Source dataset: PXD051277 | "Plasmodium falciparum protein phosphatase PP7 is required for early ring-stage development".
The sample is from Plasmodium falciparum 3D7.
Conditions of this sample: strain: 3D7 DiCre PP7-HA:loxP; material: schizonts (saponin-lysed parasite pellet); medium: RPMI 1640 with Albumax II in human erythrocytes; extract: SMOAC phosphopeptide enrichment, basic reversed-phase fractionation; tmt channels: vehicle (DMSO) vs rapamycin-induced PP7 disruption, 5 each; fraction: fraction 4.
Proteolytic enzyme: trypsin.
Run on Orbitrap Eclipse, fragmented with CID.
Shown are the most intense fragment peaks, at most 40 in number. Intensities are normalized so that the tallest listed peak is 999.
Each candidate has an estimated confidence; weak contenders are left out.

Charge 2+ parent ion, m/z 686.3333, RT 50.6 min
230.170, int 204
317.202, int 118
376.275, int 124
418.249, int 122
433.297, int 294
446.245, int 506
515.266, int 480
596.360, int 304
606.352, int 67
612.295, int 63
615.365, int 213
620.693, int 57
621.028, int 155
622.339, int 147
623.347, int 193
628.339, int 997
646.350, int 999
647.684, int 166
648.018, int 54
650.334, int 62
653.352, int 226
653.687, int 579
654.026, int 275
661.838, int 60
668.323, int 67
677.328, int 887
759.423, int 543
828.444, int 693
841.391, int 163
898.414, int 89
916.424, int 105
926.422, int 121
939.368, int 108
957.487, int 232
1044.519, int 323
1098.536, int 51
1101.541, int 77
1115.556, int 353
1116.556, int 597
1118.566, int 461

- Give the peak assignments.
  y1 +K(tmt) 376.275, y2 +G 433.297, y3 +Y 596.360, y4 +Y 759.423, y5 +S(ph) 926.422, b1 +(tmt)-S 317.202, b2 +E 446.245, b5 +S(ph)YY 939.368, y5-H3PO4 828.444, y6-H3PO4 957.487, b3-H3PO4 515.266, b5-H3PO4 841.391, b6-H3PO4 898.414, a2 418.249, p-H2O(2+) 677.328, whole tag 230.170

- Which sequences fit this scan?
  (tmt)-SES(ph)YYGK(tmt), secure, 99%

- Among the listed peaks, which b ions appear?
  b1, b2 and b5.

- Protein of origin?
  Uncharacterized protein (PF3D7_0724100, Q8IBL1), residues 476 to 482.

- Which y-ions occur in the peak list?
  y1, y2, y3, y4 and y5.

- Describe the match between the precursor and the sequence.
  Since the calculated m/z is 686.3335, the error works out to -0.3 ppm.